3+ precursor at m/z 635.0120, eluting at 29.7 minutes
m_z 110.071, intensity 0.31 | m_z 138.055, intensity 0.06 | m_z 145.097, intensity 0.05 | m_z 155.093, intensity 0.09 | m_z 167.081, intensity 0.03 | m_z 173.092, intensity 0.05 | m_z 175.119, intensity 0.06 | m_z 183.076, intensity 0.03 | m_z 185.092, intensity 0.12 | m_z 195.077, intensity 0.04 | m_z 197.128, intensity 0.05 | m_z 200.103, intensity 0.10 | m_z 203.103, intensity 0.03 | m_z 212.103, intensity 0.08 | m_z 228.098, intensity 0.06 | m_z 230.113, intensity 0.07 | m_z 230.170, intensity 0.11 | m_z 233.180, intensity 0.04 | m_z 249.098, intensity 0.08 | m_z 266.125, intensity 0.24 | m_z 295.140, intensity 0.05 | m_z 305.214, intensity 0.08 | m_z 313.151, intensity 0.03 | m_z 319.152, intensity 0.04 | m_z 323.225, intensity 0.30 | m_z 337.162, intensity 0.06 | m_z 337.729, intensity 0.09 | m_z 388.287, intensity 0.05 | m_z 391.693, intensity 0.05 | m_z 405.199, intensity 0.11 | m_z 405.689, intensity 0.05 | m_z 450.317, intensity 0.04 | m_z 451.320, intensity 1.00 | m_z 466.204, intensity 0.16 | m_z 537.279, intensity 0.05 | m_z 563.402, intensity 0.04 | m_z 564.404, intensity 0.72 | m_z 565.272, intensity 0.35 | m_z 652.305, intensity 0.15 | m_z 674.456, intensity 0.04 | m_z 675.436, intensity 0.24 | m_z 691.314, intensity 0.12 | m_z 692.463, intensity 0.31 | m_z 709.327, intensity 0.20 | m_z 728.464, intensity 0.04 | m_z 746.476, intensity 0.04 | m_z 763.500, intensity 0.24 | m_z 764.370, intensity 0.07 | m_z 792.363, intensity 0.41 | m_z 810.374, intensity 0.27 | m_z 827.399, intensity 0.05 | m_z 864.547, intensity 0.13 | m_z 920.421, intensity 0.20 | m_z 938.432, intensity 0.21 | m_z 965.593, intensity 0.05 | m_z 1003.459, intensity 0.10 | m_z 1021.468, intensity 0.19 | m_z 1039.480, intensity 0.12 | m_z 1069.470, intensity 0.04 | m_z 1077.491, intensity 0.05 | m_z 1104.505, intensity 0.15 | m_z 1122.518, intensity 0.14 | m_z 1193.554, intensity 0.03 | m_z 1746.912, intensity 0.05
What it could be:
  HQAEVSGTQTTAQLK(tmtpro): very high
Modifications: a TMTpro tag on K15; Elemental formula: C74[13C]7H136N22[15N]2O28; Precursor error: +0.5 ppm; Share of listed intensity explained: 78%; Bonds covered: 13 of 14; Neutral mass: 1902.014 Da
Peak labels:
m_z 110.071, intensity 0.31, ann H immonium | m_z 138.055, intensity 0.06, ann ? | m_z 145.097, intensity 0.05, ann int(TA-CO) | m_z 155.093, intensity 0.09, ann ? | m_z 167.081, intensity 0.03, ann ? | m_z 173.092, intensity 0.05, ann int(TA) | m_z 175.119, intensity 0.06, ann ? | m_z 183.076, intensity 0.03, ann ? | m_z 185.092, intensity 0.12, ann int(TT-H2O) | m_z 195.077, intensity 0.04, ann ? | m_z 197.128, intensity 0.05, ann ? | m_z 200.103, intensity 0.10, ann int(QA) | m_z 203.103, intensity 0.03, ann int(TT) | m_z 212.103, intensity 0.08, ann int(TQ-H2O) | m_z 228.098, intensity 0.06, ann ? | m_z 230.113, intensity 0.07, ann int(TQ) | m_z 230.170, intensity 0.11, ann ? | m_z 233.180, intensity 0.04, ann ? | m_z 249.098, intensity 0.08, ann b(2)-NH3 | m_z 266.125, intensity 0.24, ann b(2) | m_z 295.140, intensity 0.05, ann ? | m_z 305.214, intensity 0.08, ann whole tag | m_z 313.151, intensity 0.03, ann ? | m_z 319.152, intensity 0.04, ann b(3)-H2O | m_z 323.225, intensity 0.30, ann ? | m_z 337.162, intensity 0.06, ann b(3) | m_z 337.729, intensity 0.09, ann ? | m_z 388.287, intensity 0.05, ann ? | m_z 391.693, intensity 0.05, ann ? | m_z 405.199, intensity 0.11, ann ? | m_z 405.689, intensity 0.05, ann b(8)++ | m_z 450.317, intensity 0.04, ann ? | m_z 451.320, intensity 1.00, ann y(1) | m_z 466.204, intensity 0.16, ann b(4) | m_z 537.279, intensity 0.05, ann a(5) | m_z 563.402, intensity 0.04, ann ? | m_z 564.404, intensity 0.72, ann y(2) | m_z 565.272, intensity 0.35, ann b(5) | m_z 652.305, intensity 0.15, ann b(6) | m_z 674.456, intensity 0.04, ann y(3)-H2O | m_z 675.436, intensity 0.24, ann y(3)-NH3 | m_z 691.314, intensity 0.12, ann b(7)-H2O | m_z 692.463, intensity 0.31, ann y(3) | m_z 709.327, intensity 0.20, ann b(7) | m_z 728.464, intensity 0.04, ann ? | m_z 746.476, intensity 0.04, ann y(4)-NH3 | m_z 763.500, intensity 0.24, ann y(4) | m_z 764.370, intensity 0.07, ann ? | m_z 792.363, intensity 0.41, ann b(8)-H2O | m_z 810.374, intensity 0.27, ann b(8) | m_z 827.399, intensity 0.05, ann ? | m_z 864.547, intensity 0.13, ann y(5) | m_z 920.421, intensity 0.20, ann b(9)-H2O | m_z 938.432, intensity 0.21, ann b(9) | m_z 965.593, intensity 0.05, ann y(6) | m_z 1003.459, intensity 0.10, ann ? | m_z 1021.468, intensity 0.19, ann b(10)-H2O | m_z 1039.480, intensity 0.12, ann b(10) | m_z 1069.470, intensity 0.04, ann ? | m_z 1077.491, intensity 0.05, ann ? | m_z 1104.505, intensity 0.15, ann ? | m_z 1122.518, intensity 0.14, ann b(11)-H2O | m_z 1193.554, intensity 0.03, ann b(12)-H2O | m_z 1746.912, intensity 0.05, ann ?

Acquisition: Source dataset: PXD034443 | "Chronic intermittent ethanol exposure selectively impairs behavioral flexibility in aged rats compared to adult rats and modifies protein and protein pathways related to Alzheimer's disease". Source species: Rattus norvegicus. The digestion used trypsin. Note that the instrument was Q Exactive HF.